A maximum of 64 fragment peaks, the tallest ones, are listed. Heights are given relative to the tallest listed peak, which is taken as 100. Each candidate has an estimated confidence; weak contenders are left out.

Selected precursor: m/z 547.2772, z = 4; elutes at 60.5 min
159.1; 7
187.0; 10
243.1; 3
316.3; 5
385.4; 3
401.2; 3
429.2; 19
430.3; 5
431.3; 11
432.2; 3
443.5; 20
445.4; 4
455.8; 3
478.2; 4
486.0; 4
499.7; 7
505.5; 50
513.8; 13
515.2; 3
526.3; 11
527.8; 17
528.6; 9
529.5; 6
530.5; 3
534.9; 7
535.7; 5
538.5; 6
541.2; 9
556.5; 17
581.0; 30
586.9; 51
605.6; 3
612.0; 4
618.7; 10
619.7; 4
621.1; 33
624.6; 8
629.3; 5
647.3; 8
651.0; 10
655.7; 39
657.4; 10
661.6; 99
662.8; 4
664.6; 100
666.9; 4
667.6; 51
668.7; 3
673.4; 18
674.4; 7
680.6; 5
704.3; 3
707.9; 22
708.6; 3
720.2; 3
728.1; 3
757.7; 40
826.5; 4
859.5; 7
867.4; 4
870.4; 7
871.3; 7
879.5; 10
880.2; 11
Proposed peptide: SVEIPFWSEGPYGPEHVKK, probability 99%
Molecular formula: C103H148N24O29 | Theoretical neutral mass: 2185.0844 Da | Precursor error: -2.2 ppm | Intensity explained: 53% | Backbone bonds with an ion: 9 of 18 | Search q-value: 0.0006 | Precursor neutral mass: 2185.080 Da
Peak assignments:
527.8	y9++
556.5	y10++
621.1	y11++
664.6	y12++
443.5	y12+++
757.7	y13++
505.5	y13+++
879.5	y15++
586.9	y15+++
624.6	y16+++
667.6	y17+++
187.0	b2
316.3	b3
429.2	b4
526.3	b5
673.4	b6
859.5	b7
430.3	b4 13C
674.4	b6 13C

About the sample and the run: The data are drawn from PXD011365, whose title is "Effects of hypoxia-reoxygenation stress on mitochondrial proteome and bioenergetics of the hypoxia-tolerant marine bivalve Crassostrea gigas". This sample is of Magallana gigas origin. Sample details: material: gill mitochondria. The digestion used trypsin. Precursor fragmentation: CID. Expect fragment mass errors of up to 0.5 m/z.